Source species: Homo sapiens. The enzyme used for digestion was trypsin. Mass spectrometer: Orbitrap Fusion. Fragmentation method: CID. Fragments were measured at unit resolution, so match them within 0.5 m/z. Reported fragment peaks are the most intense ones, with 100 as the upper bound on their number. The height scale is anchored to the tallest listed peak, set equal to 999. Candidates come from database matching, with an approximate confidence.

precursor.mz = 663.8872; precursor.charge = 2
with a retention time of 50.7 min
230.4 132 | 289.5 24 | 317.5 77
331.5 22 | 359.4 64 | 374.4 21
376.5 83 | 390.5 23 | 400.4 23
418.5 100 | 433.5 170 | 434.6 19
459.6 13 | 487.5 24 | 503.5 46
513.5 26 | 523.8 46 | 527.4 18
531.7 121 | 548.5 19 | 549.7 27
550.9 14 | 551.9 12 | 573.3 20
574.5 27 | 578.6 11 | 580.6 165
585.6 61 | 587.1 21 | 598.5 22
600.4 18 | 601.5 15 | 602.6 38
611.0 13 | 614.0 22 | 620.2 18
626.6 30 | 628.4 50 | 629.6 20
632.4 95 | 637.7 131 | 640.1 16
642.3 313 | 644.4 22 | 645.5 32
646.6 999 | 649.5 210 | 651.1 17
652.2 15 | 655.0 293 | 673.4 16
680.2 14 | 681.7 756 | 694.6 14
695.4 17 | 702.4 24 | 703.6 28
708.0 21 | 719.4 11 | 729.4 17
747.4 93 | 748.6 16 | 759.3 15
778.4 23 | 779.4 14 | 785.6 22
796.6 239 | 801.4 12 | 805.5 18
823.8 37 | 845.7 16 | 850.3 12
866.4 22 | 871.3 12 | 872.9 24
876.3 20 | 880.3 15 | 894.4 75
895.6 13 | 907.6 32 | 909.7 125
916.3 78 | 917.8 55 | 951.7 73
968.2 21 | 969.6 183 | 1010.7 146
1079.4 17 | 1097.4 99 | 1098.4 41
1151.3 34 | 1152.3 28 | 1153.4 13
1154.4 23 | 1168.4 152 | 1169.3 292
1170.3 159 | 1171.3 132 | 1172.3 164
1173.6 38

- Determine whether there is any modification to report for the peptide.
  Yes. On the peptide: a TMT 6/10/11-plex tag on the N-terminus and a TMT 6/10/11-plex tag on K8.

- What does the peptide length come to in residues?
  A total of 8 residues.

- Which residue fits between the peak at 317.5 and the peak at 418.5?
  Between the peaks lies a gap of 101.0, matching threonine (T), for which the residue mass is 101.0.

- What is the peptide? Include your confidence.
    (tmt)-STLDTFGK(tmt) (very strong, 99%)

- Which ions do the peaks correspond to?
  289.5: a1+, 317.5: b1+, 359.4: y1-NH3+, 376.5: y1+, 390.5: a2+, 400.4: b2-H2O+, 418.5: b2+, 433.5: y2+, 434.6: y2+ M+1, 503.5: a3+, 513.5: b3-H2O+, 531.7: b3+, 580.6: y3+, 646.6: b4+, 655.0: precursor-H2O++, 681.7: y4+, 747.4: b5+, 748.6: b5+ M+1, 796.6: y5+, 909.7: y6+, 951.7: b7+, 1010.7: y7+

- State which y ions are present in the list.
  y1, y2, y3, y4, y5, y6 and y7.

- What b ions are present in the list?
  b1, b2, b3, b4, b5 and b7.